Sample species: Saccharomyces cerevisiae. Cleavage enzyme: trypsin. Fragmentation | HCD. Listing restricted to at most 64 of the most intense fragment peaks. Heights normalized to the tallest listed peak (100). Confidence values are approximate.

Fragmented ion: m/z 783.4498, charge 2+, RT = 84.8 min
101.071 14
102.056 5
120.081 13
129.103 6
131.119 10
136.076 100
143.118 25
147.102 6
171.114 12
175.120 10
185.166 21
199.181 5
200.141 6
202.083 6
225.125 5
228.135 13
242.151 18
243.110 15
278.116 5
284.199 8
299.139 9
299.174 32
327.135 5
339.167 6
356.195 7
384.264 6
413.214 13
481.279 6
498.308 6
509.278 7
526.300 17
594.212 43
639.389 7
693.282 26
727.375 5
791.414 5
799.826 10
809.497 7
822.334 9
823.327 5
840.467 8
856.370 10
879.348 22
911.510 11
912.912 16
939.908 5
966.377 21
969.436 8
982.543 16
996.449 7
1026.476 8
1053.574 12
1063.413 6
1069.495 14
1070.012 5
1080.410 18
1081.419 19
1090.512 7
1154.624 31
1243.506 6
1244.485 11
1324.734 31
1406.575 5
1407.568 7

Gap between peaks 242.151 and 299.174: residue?
It works out to 57.023, which fits glycine (G) (residue mass 57.021).

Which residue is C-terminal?
That is arginine (R).

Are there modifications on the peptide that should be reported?
No, none.

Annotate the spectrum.
101.071 = imm Q; 102.056 = imm E; 120.081 = imm F; 136.076 = imm Y; 175.120 = y1; 225.125 = b2-NH3; 242.151 = b2; 299.174 = b3; 727.375 = y5; 840.467 = y6; 911.510 = y7; 982.543 = y8; 1053.574 = y9; 1154.624 = y10; 1324.734 = y12

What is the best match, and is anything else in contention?
IQGITAAALFELYR (confidence 0.90)

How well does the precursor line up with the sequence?
Theoretical m/z 783.4379; mass error +15.1 ppm.